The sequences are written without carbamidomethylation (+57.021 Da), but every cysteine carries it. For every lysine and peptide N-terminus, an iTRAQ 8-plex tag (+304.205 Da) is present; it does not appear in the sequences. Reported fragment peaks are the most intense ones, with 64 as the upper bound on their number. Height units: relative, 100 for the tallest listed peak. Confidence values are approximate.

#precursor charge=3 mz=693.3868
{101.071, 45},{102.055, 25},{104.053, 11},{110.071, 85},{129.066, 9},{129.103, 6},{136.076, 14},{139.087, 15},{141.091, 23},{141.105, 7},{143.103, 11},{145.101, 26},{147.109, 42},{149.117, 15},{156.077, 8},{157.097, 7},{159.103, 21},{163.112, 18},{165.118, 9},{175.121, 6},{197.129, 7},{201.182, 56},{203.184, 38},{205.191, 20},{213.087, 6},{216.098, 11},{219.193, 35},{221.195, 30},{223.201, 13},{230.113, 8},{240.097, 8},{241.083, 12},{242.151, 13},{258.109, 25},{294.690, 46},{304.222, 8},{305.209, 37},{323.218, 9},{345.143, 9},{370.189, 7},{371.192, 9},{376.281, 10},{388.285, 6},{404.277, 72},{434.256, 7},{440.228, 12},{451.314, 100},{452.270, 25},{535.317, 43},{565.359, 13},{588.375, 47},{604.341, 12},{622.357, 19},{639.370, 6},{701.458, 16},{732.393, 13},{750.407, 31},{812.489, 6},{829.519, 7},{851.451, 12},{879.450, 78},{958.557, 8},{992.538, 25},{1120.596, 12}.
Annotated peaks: imm Q 101.07, imm E 102.06, imm M 104.05, imm H 110.07, int(SQ) 216.10, int(QE-CO) 230.11, int(QE-H2O) 240.10, int(IQ) 242.15, int(QE) 258.11, y2++ 294.69, whole tag 305.21, int(QEI) 371.19, a1+ 376.28, b1+ 404.28, y1+ 451.31, b2+ 535.32, y2+ 588.38, b3-H2O+ 604.34, b3+ 622.36, y3+ 701.46, b4-H2O+ 732.39, b4+ 750.41, y4-NH3+ 812.49, y4+ 829.52, a5+ 851.45, b5+ 879.45, y5+ 958.56, b6+ 992.54, b7+ 1120.60
Rank 1: VMSQEIQEQLHK, probability 0.99
Mods: only the fixed ones
Cleavages seen: 11 of 11
Observed mass: 2077.139 Da
Stretches of unproven order: none

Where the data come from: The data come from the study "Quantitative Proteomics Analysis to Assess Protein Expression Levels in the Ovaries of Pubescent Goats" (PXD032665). Species sampled: Capra hircus. Conditions of this sample: strain: Anhui white goat; material: ovary; itraq mix: prepubertal and pubertal ovaries. Digestion: trypsin. Measured on Q Exactive HF.